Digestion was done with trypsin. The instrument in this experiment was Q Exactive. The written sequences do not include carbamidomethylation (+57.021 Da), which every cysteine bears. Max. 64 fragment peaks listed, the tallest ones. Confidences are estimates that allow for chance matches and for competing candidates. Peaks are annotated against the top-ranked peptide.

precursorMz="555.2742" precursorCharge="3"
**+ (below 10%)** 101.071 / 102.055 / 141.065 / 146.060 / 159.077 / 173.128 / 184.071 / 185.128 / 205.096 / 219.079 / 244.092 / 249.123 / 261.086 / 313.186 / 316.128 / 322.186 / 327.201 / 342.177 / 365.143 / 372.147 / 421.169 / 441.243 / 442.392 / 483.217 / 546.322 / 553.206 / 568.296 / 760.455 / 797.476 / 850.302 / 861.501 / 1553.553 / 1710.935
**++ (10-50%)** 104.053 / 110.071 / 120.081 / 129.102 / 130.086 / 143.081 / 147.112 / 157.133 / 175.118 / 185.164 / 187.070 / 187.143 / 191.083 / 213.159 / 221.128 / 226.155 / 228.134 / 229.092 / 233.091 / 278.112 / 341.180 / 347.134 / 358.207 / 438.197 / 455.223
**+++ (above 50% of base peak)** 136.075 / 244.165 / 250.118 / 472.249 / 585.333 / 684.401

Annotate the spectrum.
147.112 [y1], 244.165 [y2], 358.207 [y3], 472.249 [y4], 585.333 [y5], 684.401 [y6], 278.112 [b2], 365.143 [b3], 553.206 [b5], 129.102 [y1-H2O], 130.086 [y1-NH3], 226.155 [y2-H2O], 341.180 [y3-NH3], 455.223 [y4-NH3], 261.086 [b2-NH3], 347.134 [b3-H2O], 850.302 [b9-NH3], 250.118 [a2], 157.133 [int. AI-CO], 159.077 [int. GE-CO], 185.128 [int. AI], 185.164 [int. IV-CO], 187.070 [int. GE], 191.083 [int. SM-CO], 213.159 [int. IV], 219.079 [int. SM], 228.134 [int. IN], 229.092 [int. NN], 244.092 [int. GEG], 327.201 [int. VIN], 342.177 [int. INN], 441.243 [int. VINN], 102.055 [imm. E], 104.053 [imm. M], 136.075 [imm. Y]

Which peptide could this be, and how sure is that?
{"NYSMGEGGAIVINNPK": 0.99}

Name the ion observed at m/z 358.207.
m/z 358.207 = y3; the last 3 residues (NPK), charge 1+.

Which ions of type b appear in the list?
b2, b3 and b5.

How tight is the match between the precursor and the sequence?
Using the theoretical m/z of 555.2751, one obtains an error of -1.7 ppm.